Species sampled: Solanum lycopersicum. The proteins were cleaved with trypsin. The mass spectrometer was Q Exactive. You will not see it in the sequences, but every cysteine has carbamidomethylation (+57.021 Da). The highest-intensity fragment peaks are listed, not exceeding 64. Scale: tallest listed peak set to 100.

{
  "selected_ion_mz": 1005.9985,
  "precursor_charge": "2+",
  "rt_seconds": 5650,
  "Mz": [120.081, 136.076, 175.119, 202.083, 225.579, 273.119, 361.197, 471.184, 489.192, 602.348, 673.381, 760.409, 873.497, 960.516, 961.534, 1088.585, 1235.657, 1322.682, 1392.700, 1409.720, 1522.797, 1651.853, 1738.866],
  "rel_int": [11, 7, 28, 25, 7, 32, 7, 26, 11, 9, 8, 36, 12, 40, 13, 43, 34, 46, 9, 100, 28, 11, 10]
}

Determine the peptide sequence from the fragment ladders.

Precursor at m/z 1005.9985 and 2+, hence neutral mass 2009.982 Da.

y ions in order from the C-terminus, measured from water plus a proton (19.018):
y1 175.119: +156.101 = R
y2 361.197: +186.078 = W
y4 602.348: +241.151 = a gap consistent with L/I + Q
y5 673.381: +71.033 = A
y6 760.409: +87.028 = S
y7 873.497: +113.088 = L/I
y8 960.516: +87.019 = S
y9 1088.585: +128.069 = Q
y10 1235.657: +147.072 = F
y11 1322.682: +87.025 = S
y12 1409.720: +87.038 = S
y13 1522.797: +113.077 = L/I
y14 1651.853: +129.056 = E
y15 1738.866: +87.013 = S
Last y ion to MH+: 272.12 = an unassigned stretch

b ions read from the N-terminal end; the starting point is a proton (1.007):
b2 202.083: +201.076 = a gap consistent with N + S
b3 273.119: +71.036 = A
b5 489.192: +216.073 = a gap consistent with D + T, or E + S

Together the steps give {201.076}ASELSSFQSLSA{241.151}WR, with each open stretch written as its mass. I and L are not distinguished.

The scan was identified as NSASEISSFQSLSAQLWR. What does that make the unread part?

201.076 = NS (calculated 201.075)
241.151 = QL (calculated 241.143)
Peptide mass: 2009.981 Da (calculated).

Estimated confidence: 0.99
Marked peaks:
- y1+, 175.119
- y2+, 361.197
- y4+, 602.348
- y5+, 673.381
- y6+, 760.409
- y7+, 873.497
- y8+, 960.516
- y9+, 1088.585
- y10+, 1235.657
- y11+, 1322.682
- y12+, 1409.720
- y13+, 1522.797
- y14+, 1651.853
- y15+, 1738.866
- b2+, 202.083
- b3+, 273.119
- b5+, 489.192
- y12-NH3+, 1392.700
- b5-H2O+, 471.184
- imm. F, 120.081